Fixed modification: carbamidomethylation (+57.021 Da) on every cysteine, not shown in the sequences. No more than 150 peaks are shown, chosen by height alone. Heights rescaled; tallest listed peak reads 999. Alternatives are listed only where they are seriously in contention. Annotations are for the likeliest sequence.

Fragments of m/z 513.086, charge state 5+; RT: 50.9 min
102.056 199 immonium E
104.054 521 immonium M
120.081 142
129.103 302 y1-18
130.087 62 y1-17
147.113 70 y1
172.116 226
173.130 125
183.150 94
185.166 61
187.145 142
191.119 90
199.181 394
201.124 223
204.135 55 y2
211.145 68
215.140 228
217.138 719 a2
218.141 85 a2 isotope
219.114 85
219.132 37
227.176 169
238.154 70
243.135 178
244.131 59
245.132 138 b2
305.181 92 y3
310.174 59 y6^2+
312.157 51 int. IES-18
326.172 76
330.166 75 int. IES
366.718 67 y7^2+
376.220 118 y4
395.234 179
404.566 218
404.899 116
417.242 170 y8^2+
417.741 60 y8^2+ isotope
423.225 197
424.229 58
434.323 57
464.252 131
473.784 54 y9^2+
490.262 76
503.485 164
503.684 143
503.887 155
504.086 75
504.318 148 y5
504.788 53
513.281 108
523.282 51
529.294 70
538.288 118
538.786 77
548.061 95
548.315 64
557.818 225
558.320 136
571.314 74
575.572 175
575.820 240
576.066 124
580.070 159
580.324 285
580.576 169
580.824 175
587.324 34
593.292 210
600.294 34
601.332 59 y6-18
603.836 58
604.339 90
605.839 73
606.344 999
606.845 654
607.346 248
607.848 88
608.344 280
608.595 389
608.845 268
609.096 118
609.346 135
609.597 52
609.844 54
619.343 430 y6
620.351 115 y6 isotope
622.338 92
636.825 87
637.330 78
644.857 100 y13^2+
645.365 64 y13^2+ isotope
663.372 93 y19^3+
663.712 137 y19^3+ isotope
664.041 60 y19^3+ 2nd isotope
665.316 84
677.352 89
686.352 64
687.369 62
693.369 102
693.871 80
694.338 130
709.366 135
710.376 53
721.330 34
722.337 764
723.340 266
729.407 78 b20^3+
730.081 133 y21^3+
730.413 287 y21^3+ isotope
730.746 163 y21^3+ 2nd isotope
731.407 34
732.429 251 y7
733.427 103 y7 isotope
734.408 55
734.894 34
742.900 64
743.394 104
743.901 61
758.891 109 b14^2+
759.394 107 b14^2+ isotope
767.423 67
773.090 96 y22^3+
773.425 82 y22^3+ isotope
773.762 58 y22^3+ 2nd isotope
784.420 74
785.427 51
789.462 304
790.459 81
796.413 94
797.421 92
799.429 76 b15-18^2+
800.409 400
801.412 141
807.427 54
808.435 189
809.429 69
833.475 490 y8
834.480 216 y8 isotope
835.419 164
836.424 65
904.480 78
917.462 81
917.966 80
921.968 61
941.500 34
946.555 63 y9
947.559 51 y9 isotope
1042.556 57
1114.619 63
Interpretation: MIESLTKDKVQAGDVITIDKATGK (near certain)
Bonds covered: 14 of 23 | Protein match: RuvB-like 2 (RUVBL2, Q9Y230) | Position in protein: 178-201 | Neutral mass: 2560.394 Da

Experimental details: Species of origin: Homo sapiens. Experimental condition: extract: whole proteome; method: triplex SILAC (light/medium/heavy), basic reversed-phase fractionation, Q Exactive; silac mix: light DMSO, medium lenalidomide 1 uM, heavy lenalidomide 10 uM; fraction: 13. Protease for the digest: trypsin. Fragmentation method: HCD.